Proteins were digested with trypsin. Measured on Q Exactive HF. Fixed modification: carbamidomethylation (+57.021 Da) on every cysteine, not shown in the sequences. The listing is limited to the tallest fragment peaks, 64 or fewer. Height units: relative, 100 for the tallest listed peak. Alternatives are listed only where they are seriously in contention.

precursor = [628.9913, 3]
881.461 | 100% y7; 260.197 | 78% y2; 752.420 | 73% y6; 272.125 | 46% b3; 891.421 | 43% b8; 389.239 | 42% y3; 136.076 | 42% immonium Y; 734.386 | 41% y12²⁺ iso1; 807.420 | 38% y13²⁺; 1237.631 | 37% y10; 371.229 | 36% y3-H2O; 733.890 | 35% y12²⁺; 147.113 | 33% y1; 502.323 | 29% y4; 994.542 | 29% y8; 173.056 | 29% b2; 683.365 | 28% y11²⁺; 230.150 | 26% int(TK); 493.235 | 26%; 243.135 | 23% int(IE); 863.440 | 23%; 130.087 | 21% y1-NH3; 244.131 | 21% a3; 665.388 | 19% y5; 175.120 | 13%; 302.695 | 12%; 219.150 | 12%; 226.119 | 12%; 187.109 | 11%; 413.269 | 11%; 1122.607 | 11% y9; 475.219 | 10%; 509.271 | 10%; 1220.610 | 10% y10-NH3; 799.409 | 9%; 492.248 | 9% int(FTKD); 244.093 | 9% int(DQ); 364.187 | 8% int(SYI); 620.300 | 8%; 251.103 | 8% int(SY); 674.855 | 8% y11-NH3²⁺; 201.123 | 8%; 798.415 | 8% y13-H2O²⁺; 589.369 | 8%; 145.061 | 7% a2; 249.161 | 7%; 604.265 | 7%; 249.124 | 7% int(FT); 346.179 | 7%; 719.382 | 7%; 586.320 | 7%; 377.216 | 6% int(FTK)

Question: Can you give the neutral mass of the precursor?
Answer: Take the m/z, subtract 1.00728, multiply what remains by 3, and you get 1883.952 Da.

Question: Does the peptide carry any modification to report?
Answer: No modification to report.

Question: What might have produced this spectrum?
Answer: GDVFTKDQIESYIELK
Confidence in the match: 99%
Runners-up: none close

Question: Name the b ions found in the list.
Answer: b2, b3 and b8.

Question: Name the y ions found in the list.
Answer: y1, y2, y3, y4, y5, y6, y7, y8, y9, y10, y11, y12 and y13.

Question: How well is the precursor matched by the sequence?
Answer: From the calculated m/z, 628.9912, an error of +0.2 ppm follows.

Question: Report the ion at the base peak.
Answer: The ion observed at m/z 881.461 is y7. It represents the last 7 residues (ESYIELK), charge 1+.